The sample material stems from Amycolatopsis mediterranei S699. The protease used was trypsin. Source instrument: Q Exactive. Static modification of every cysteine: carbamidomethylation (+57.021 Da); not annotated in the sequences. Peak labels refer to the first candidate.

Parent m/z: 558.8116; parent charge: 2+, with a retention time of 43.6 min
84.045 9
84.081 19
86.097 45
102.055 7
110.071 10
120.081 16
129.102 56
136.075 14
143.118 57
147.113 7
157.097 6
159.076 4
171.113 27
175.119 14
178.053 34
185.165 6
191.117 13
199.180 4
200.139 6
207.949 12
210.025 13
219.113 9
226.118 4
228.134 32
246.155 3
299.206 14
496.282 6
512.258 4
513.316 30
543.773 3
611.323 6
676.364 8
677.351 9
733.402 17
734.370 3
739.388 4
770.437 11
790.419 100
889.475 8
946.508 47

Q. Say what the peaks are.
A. y1 +R (175.12), y4 +PQL (513.32), y6 +GY (733.40), y7 +G (790.42), y9 +GV (946.51), b2 +AV (171.11), b3 +G (228.13), y4-NH3 (496.28), a2 (143.12), a3 (200.14), int. VG-CO (129.10), int. VG (157.10), int. PQ (226.12), immonium Q-NH3 (84.05), immonium L/I (86.10), immonium Y (136.08)

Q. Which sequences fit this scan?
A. AVGVGGYPQLR (confidence 0.99)

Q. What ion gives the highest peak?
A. The identity of the m/z 790.419 peak is y7: the last 7 residues (GGYPQLR), charge 1+.

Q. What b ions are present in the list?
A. b2 and b3.

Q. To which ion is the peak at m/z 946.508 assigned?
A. Ion y9 is the peak at m/z 946.508: the last 9 residues (GVGGYPQLR), charge 1+.